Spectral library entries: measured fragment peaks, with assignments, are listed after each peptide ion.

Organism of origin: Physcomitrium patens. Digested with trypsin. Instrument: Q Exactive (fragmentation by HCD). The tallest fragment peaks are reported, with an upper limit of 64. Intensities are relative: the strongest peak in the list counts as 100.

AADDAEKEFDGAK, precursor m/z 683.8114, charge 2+
100.360 38
107.702 37
115.087 77 a2
119.404 41
123.468 44
126.896 37
129.103 100 y1-H2O
143.081 63 b2
147.113 74 y1
179.737 35
207.553 34
219.924 37
247.107 71
275.169 95 y3
326.767 39
372.867 51
379.150 43
421.219 39
445.292 38
612.773 66 y11²⁺
648.287 51 y12²⁺
666.302 60 y6
794.404 49 y7
898.664 41
1224.522 52 y11
1298.687 51
Probability correct: 99%

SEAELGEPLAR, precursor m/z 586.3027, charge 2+
102.056 9 Imm-E
102.675 10
120.081 13
129.102 20
131.096 13
136.075 72
147.113 11
165.179 10
175.118 17 y1
187.107 29
189.086 22 a2
189.102 15
199.107 24
201.087 29
217.081 47 b2
223.107 100
225.121 10
227.102 21
249.160 19
267.113 11
288.118 21 b3
294.181 23
331.508 12
356.142 14
456.291 41 y4
460.720 60
565.294 14
627.260 14
642.356 56 y6
694.334 19
755.438 37 y7
803.372 11
823.382 23
920.436 42
944.165 12
955.517 20 y9
Probability correct: 99%

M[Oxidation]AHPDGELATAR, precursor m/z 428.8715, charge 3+
102.055 22 Imm-E
103.053 11
103.066 8
110.072 27 Imm-H
113.063 9
129.103 15
130.086 8
130.099 7
131.060 11
131.083 17
131.096 17
136.076 11
137.073 17
145.097 6 int(AT-CO)
147.113 7
149.107 18
157.134 8
158.092 14 y1-NH3
173.093 13 int(AT)
175.119 31 y1
179.107 16
183.091 8
186.087 11
197.129 9
201.080 9
201.175 7
208.953 13
211.086 11
229.130 6 y2-NH3
243.090 14
246.156 21 y2
251.152 7
252.614 8
255.139 7
266.150 9
274.128 10
281.124 6
292.140 18 b3-CH4SO
309.170 7
331.648 11
347.204 58 y3
356.138 25 b3
359.028 7
381.180 17
400.230 16 y4-H2O
401.219 24 y4-NH3
409.226 9
418.241 100 y4
419.706 17
420.211 28
420.720 24
495.264 12
516.260 10
531.323 24 y5
538.268 6
539.266 20
595.324 10
625.238 10 b6
630.343 7
639.332 9
690.284 16 b7-CH4SO
717.385 6 y7
754.286 53 b7
867.365 9 b8
Probability correct: 98%

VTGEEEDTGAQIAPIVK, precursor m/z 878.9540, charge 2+
137.073 40
147.112 13 y1
173.128 15 a2
187.070 25 int(GE)
201.123 33 b2
210.176 12
233.090 55
240.134 23 b3-H2O
246.181 23 y2
288.118 15 int(TGE)
301.165 13
329.127 13
335.137 26
359.194 14
363.181 27
381.194 27
417.162 15 int(TGEE)
431.174 13
456.317 100 y4
464.235 12
511.150 16
527.351 24 y5
601.284 14
629.287 23
640.442 22 y6
768.502 15 y7
790.339 13
896.547 25 y9
1112.621 26 y11
1241.669 22 y12
1556.794 17 y15
1557.747 15
1587.690 18
Probability correct: 99%

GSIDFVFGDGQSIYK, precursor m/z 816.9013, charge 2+
112.722 5
120.081 27 Imm-F
129.102 11 y1-H2O
130.086 6 y1-NH3
136.076 6 Imm-Y
145.061 11 b2
147.113 12 y1
159.092 7
173.129 6 int(SI-CO)
186.086 5 int(GQ)
196.144 7
197.128 8
201.123 6 int(SI)
205.098 4 int(FG)
212.139 5
214.155 15
219.148 13 int(FV-CO)
229.118 16 int(ID)
235.108 12 int(DF-CO)
240.134 22 b3-H2O
247.144 10 int(FV)
258.145 5 b3
263.103 22 int(DF)
292.129 5
310.176 22 y2
316.150 8 int(SID)
320.124 5 int(FGD)
355.160 8 b4-H2O
362.172 13 int(DFV)
368.192 5
373.171 27 b4
376.186 6 int(IDF)
389.146 16
396.188 5
407.155 7
423.259 6 y3
427.218 9
474.234 7
475.221 8
488.213 9
492.239 6
492.296 6
502.229 10 b5-H2O
505.205 5
510.292 16 y4
520.241 14 b5
574.290 6
601.297 7 b6-H2O
619.306 6 b6
687.306 5
695.374 26 y6
810.388 8 y7
810.730 8
833.423 11
834.416 7
867.422 52 y8
869.406 5
934.464 5
1014.492 100 y9
1104.034 5
1113.562 33 y10
1115.558 5
1260.627 15 y11
1375.665 13 y12
Probability correct: 99%

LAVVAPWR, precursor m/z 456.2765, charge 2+
120.081 40
121.078 43
131.096 22
136.075 16
157.134 39 a2
171.149 18
185.128 70 b2
189.101 12
194.887 12
199.145 16
207.113 41
212.102 17
230.113 100
242.151 21
254.149 12
284.196 14 b3
298.175 39
315.202 48
316.783 11
343.196 60
345.142 13
350.139 12
438.270 17
458.252 19 y3
529.287 49 y4
547.300 19
615.403 11
628.358 58 y5
727.423 40 y6
798.464 18 y7
Probability correct: 99%